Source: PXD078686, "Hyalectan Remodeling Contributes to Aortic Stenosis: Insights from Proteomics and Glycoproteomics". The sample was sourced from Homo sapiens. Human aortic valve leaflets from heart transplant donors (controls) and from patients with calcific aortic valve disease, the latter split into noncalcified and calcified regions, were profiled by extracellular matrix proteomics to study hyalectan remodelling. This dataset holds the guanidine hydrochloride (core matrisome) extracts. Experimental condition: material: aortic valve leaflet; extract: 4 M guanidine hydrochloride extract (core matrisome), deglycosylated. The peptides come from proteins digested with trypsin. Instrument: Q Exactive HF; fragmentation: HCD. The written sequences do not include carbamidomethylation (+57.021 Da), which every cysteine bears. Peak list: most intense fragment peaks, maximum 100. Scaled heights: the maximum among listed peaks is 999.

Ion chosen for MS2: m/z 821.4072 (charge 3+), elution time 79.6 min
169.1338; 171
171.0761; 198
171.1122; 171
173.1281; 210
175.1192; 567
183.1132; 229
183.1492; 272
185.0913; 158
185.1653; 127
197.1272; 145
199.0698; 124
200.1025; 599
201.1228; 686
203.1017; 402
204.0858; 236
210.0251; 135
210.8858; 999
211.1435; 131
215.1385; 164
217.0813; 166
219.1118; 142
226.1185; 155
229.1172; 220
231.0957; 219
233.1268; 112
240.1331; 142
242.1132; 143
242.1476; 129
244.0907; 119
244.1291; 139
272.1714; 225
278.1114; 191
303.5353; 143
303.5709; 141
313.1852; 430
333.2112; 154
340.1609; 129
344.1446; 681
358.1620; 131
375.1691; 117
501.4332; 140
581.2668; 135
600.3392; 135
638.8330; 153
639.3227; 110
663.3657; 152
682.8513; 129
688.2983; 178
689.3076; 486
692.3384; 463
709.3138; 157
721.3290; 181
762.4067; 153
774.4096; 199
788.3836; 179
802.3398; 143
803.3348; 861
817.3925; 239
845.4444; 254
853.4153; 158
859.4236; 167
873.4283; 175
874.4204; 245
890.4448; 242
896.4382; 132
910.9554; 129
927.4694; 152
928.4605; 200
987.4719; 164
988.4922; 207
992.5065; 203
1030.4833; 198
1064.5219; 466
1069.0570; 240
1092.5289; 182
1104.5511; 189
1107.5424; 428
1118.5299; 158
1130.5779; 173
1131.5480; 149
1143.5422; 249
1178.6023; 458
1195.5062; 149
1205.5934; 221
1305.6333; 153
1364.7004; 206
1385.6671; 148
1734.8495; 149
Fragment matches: {"y1": 175.12, "y7": 774.41, "y8": 845.44, "y9": 992.51, "y10": 1107.54, "y12": 1364.70, "y12^2": 682.85, "b2": 229.12, "b3": 344.14, "b15^2": 873.43, "y14-NH3^2": 788.38, "b7-NH3": 853.42, "a2": 201.12}
Proposed peptide: IDDIWNLEVKEN[+0.9840]FAGEATLQR
Probability: 85%
PTMs: deamidation on N12
Formula: C109H168N28O37
Explained intensity: 20%
Cleavages seen: 9 of 20
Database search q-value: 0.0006
Taxon: Homo sapiens
Precursor neutral mass: 2461.200 Da
Stretches of unproven order: I1-D2, I4-V9, K10-E11, E16-Q20